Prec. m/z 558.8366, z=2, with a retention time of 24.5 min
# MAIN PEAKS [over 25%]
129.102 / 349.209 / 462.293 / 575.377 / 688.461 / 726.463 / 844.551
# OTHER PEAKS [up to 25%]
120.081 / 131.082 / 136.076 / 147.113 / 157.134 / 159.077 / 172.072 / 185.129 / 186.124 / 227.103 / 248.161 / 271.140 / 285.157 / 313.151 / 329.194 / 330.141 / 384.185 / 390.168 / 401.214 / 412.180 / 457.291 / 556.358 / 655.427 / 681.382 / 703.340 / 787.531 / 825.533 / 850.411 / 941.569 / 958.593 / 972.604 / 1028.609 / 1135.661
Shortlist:
1) ASNGVILITTK (0.99)
PTMs: none
Theoretical neutral mass: 1115.6550 Da
Mass error: +3.2 ppm
Share of listed intensity explained: 64%
Cleavages seen: 9 of 10
Precursor neutral mass: 1115.659 Da
Annotated peaks:
- 147.113: y1
- 248.161: y2
- 349.209: y3
- 462.293: y4
- 575.377: y5
- 688.461: y6
- 787.531: y7
- 844.551: y8
- 958.593: y9
- 159.077: b2
- 330.141: b4
- 129.102: y1-18
- 941.569: y9-17
- 1028.609: y10-17
- 412.180: b5-17
- 131.082: a2
- 172.072: internal NG
- 271.140: internal NGV
Likely also present: GKGAPEYFVAVVKPGR (3+, m/z 558.98): b2 186.124, y3 329.194, y4 457.291, y5 556.358, y6 655.427, b7 703.340, y7 726.463, y8 825.533, b8 850.411, y9 972.604, y10 1135.661

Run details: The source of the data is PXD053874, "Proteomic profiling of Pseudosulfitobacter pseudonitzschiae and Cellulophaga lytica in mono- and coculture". Species in the dataset: Cellulophaga lytica and Pseudosulfitobacter pseudonitzschiae. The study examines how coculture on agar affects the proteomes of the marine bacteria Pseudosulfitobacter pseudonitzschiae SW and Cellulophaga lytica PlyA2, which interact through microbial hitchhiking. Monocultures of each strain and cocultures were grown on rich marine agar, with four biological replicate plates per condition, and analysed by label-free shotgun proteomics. Conditions of this sample: material: cells from agar colonies; medium: RMAR agar (1.2% agar). Proteolysis: trypsin. Data were collected with HCD fragmentation on Orbitrap Exploris 480.